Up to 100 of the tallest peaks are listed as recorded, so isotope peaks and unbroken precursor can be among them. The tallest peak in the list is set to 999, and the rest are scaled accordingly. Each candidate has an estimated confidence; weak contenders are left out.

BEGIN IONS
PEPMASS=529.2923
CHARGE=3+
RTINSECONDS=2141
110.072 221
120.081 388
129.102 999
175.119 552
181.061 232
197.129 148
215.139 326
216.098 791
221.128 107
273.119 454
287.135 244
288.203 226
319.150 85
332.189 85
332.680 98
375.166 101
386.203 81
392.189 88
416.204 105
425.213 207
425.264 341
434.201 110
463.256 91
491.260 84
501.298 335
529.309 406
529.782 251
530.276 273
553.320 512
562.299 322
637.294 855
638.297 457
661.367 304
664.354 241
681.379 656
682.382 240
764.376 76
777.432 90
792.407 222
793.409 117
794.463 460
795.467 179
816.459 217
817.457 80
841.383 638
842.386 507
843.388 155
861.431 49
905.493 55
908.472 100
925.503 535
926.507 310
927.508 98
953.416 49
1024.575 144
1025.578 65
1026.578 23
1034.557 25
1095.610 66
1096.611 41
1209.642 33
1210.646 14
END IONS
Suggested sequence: KFTNAVMLQQHIR
Est. probability: 0.99
Modifications: none; Theoretical neutral mass: 1584.8559 Da; Mass error: -0.5 ppm; Share of listed intensity explained: 47%; Backbone bonds with an ion: 10 of 12; Taxon: Mus musculus; Neutral mass: 1584.855 Da; Order not shown by the fragments: K1-T3
Explained peaks: 681.379 = y5; 175.119 = y1; 925.503 = y7; 553.320 = y4; 794.463 = y6; 120.081 = immonium F; 425.264 = y3; 562.299 = b5; 926.507 = y7 13C; 661.367 = b6; 287.135 = int TNA; 664.354 = y5-NH3; 682.382 = y5 13C; 288.203 = y2; 792.407 = b7; 110.072 = immonium H; 795.467 = y6 13C; 1024.575 = y8; 793.409 = b7 13C; 434.201 = int FTNA; 908.472 = y7-NH3; 332.680 = y5-NH3++; 927.508 = y7 13C2; 463.256 = y7++; 777.432 = y6-NH3; 491.260 = b4; 386.203 = int TNAV; 1095.610 = y9; 1025.578 = y8 13C; 905.493 = b8; 1096.611 = y9 13C; 1209.642 = y10; 1026.578 = y8 13C2; 1210.646 = y10 13C
Probably co-isolated: SQGFPDSYR/2 at m/z 528.74, with 216.098 = b2; 273.119 = b3; 425.213 = y3; 637.294 = y5; 841.383 = y7

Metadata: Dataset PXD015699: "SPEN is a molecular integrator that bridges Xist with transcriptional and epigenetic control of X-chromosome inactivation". Species of origin: Mus musculus. Peptides were generated by digestion with trypsin. Spectra from Q Exactive HF-X, fragmentation method HCD.